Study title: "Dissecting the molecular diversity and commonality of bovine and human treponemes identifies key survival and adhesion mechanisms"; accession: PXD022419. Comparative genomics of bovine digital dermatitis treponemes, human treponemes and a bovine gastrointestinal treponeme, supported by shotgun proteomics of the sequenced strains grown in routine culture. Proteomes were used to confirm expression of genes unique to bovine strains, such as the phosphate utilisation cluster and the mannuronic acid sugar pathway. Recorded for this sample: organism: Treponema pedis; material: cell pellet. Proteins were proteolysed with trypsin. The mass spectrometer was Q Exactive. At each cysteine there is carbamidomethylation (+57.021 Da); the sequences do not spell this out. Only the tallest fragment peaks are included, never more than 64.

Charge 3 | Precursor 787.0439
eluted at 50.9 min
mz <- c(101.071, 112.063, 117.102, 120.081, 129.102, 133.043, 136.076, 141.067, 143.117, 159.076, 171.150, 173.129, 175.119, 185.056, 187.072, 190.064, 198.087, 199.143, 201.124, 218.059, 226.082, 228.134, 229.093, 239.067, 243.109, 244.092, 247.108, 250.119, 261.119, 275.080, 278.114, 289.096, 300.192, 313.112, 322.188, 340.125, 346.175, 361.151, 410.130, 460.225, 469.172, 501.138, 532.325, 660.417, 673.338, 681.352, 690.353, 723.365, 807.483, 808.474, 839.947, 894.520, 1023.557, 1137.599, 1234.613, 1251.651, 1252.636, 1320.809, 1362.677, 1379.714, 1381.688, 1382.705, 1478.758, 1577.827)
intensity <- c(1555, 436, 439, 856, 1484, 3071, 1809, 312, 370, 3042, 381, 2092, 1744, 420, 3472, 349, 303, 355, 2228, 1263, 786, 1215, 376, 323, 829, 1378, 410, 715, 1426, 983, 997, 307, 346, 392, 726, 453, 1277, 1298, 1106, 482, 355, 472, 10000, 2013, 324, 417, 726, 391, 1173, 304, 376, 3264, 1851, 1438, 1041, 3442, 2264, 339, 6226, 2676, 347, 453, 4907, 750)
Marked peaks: 175.12 y1 +R | 322.19 y2 +F | 532.33 y4 +PL | 660.42 y5 +K | 807.48 y6 +F | 894.52 y7 +S | 1023.56 y8 +E | 1137.60 y9 +N | 1251.65 y10 +N | 1379.71 y11 +Q | 690.35 y11++ | 1478.76 y12 +V | 1577.83 y13 +V | 839.95 y14++ +T | 187.07 b2 +DA | 244.09 b3 +G | 1234.61 y10-NH3 | 1362.68 y11-NH3 | 681.35 y11-H2O++ | 226.08 b3-H2O | 501.14 b5-NH3 | 159.08 a2 | 171.15 int. VV-CO | 173.13 int. TV-CO | 190.06 int. GC-CO | 199.14 int. VV | 201.12 int. TV | 218.06 int. GC | 228.13 int. VQ | 229.09 int. NN | 243.11 int. QN | 250.12 int. NY-CO | 275.08 int. CN | 278.11 int. NY | 289.10 int. AGC | 300.19 int. TVV | 101.07 imm(Q) | 120.08 imm(F) | 133.04 imm(C(cam)) | 136.08 imm(Y)
Best match: DAGCNYTVVQNNESFKPLFR, 99%
Mods: only the fixed ones
Calculated mass: 2358.1063 Da
Precursor error: +1.5 ppm
Matched intensity: 82%
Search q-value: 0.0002
Protein match: Thioredoxin domain-containing protein (TPE_2389, S6A1R6)
Residues: 293-312